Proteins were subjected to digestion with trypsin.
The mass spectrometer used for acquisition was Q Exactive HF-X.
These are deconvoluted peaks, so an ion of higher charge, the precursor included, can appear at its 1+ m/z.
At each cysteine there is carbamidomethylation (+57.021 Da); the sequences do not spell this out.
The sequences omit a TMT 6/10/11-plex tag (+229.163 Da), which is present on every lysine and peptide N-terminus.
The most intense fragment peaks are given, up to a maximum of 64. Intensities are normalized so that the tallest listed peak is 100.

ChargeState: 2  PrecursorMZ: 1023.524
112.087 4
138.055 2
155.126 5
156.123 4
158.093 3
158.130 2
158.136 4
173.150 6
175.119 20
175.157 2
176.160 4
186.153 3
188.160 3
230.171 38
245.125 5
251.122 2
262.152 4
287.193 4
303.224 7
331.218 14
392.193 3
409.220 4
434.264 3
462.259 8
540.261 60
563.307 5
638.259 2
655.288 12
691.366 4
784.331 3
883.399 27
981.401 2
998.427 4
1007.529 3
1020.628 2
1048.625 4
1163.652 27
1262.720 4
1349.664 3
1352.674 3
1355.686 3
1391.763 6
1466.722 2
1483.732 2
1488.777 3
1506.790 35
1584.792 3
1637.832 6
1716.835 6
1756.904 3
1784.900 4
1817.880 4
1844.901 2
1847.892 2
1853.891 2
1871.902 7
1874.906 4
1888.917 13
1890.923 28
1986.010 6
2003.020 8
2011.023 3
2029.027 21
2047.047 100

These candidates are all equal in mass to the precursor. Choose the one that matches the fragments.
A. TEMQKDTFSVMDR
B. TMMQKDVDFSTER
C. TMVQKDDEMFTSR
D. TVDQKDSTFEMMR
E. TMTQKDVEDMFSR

Best fit: E

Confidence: 99%
Interpreted peaks:
- y4, 540.261
- cleaved tag, 230.171
- b9, 1506.790
- y7, 883.399
- b6, 1163.652
- y1, 175.119
- b1, 331.218
- y5, 655.288
- b2, 462.259
- a1, 303.224
- b10, 1637.832
- b8, 1391.763
- b3, 563.307
- y2-NH3, 245.125
- y2, 262.152
- y8, 998.427
- y3, 409.220
- b7, 1262.720
- R-NH3 immonium, 112.087
- b4, 691.366
- b5, 1048.625
- b11, 1784.900
- y9, 1355.686
- y1-NH3, 158.093
- y11, 1584.792
- y3-NH3, 392.193
- a11, 1756.904
- b9-H2O, 1488.777
- y6, 784.331
- a2, 434.264
- y5-NH3, 638.259
- a5, 1020.628
- y8-NH3, 981.401
- y10, 1483.732
- y10-NH3, 1466.722